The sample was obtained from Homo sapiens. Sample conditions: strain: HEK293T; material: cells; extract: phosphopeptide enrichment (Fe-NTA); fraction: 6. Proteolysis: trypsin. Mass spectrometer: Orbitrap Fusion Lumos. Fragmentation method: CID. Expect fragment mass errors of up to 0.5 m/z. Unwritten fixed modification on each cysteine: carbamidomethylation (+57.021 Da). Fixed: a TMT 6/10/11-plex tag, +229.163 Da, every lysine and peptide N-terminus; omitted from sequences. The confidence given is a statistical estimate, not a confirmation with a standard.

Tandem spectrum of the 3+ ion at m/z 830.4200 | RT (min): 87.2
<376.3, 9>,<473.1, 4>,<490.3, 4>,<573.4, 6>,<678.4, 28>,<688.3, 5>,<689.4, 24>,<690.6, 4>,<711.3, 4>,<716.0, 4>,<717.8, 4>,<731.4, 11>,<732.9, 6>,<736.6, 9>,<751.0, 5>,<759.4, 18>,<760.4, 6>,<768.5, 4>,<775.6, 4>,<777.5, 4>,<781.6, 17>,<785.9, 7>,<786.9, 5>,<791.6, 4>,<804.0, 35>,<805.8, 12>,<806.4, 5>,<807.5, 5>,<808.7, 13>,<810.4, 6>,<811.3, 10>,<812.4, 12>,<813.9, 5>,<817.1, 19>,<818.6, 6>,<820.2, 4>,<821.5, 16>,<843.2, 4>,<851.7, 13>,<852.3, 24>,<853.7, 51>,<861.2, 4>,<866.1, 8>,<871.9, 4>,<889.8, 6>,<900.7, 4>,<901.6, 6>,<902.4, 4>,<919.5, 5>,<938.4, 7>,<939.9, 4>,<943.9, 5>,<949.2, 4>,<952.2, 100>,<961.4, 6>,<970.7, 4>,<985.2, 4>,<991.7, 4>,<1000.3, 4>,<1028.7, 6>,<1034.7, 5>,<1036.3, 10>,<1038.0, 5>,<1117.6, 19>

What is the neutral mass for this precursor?
Result 2488.238 Da; calc: (m/z − 1.00728) × 3.

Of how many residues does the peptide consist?
18 residues.

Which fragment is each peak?
y_1 +K	376.3
y_2 +N	490.3
y_4 +VV	688.3
y_5 +A	759.4
y_10++	678.4
b_5	689.4
b_11++	751.0
b_12++ +D	808.7
b_13++ +D	866.1
b_8-H3PO4	1036.3
b_13-H3PO4++	817.1
b_14-H3PO4++ or y_13-H3PO4++	852.3
y_5 M+1	760.4

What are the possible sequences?
SSLGDMFS[+79.9663]PIRDDAVVNK
How sure: secure
Not ruled out: none